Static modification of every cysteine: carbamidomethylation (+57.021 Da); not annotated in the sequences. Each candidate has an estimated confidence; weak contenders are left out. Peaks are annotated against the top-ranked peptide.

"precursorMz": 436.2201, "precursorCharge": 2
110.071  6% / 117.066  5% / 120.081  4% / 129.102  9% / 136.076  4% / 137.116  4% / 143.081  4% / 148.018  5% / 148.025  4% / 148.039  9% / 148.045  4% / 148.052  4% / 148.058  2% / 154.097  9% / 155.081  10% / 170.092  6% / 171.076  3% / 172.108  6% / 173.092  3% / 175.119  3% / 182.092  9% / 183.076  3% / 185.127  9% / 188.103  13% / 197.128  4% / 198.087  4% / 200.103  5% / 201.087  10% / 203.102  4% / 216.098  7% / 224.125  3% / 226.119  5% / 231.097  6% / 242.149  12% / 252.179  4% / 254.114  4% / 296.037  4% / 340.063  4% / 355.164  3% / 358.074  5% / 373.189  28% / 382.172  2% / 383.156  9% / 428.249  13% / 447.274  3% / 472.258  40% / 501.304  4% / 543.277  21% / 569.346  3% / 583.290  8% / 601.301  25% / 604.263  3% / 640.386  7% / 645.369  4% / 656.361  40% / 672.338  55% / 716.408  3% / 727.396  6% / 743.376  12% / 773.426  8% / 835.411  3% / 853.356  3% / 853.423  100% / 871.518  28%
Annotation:
y1 +R[Label:13C(6)15N(4)] 185.127
y2 +G 242.149
y3 +M 373.189
y4 +V 472.258
y5 +E 601.301
y6 +A 672.338
y7 +A 743.376
b2 +QA 200.103
y5-H2O 583.290
b2-H2O 182.092
b2-NH3 183.076
b3-NH3 254.114
b4-H2O 382.172
b4-NH3 383.156
a2 172.108
Top candidate: QAAEVMGR[Label:13C(6)15N(4)]
Confidence: 99%
Calculated mass: 870.4257 Da; Precursor error: -0.1 ppm; Matched intensity: 35%; Cleavages seen: 7 of 7; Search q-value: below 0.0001; Protein match: Stalled ribosome sensor GCN1 (GCN1, Q92616); Protein positions: 1193-1200; Protein's organism: Homo sapiens; Order taken from the database: none

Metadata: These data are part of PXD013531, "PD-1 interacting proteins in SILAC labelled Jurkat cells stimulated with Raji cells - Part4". Sample organism: Homo sapiens. Recorded for this sample: strain: Jurkat T cells with heavy-labelled Raji B cells; material: PD-1-OST affinity-purified complexes from cell lysate; extract: Strep-Tactin affinity purification. The digest was prepared with trypsin. Instrument | Orbitrap Fusion Lumos. The software merged each recognised isotope cluster into one peak at charge 1.